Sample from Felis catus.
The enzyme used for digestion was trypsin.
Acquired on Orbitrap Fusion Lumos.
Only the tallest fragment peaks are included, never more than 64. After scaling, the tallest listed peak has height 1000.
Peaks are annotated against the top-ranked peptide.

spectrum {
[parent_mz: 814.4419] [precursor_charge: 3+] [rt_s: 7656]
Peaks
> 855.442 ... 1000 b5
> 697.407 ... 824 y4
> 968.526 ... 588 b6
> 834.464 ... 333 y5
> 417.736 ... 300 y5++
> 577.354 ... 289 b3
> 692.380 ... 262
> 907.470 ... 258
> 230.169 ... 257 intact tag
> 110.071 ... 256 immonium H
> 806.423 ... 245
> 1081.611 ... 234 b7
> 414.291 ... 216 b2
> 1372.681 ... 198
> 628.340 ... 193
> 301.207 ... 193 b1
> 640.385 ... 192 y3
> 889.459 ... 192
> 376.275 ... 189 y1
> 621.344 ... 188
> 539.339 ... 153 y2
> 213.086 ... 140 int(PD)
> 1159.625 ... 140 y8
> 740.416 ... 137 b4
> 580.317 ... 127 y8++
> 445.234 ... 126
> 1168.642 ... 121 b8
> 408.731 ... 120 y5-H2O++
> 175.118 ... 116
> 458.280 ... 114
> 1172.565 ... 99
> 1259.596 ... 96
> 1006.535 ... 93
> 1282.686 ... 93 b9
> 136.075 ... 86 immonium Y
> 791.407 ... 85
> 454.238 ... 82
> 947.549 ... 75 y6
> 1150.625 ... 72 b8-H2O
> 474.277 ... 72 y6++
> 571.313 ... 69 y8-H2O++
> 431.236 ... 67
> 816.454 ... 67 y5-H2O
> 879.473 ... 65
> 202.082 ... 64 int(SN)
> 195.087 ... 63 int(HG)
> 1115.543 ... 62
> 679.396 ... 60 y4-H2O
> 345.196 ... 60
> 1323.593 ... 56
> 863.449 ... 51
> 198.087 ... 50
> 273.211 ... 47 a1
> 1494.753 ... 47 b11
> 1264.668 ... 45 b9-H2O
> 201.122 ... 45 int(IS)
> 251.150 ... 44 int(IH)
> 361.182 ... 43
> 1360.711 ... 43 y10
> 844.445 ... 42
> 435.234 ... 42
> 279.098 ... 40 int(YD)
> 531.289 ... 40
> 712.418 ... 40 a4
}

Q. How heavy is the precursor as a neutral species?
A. The expression (m/z − 1.00728) × 3 evaluates to 2440.304 Da.

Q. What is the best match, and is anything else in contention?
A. [TMT6plex]-ALYYDLISNPDIHGTYK[TMT6plex]
Reliability: confident, 99%
Next best: none

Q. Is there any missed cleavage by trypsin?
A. It has none.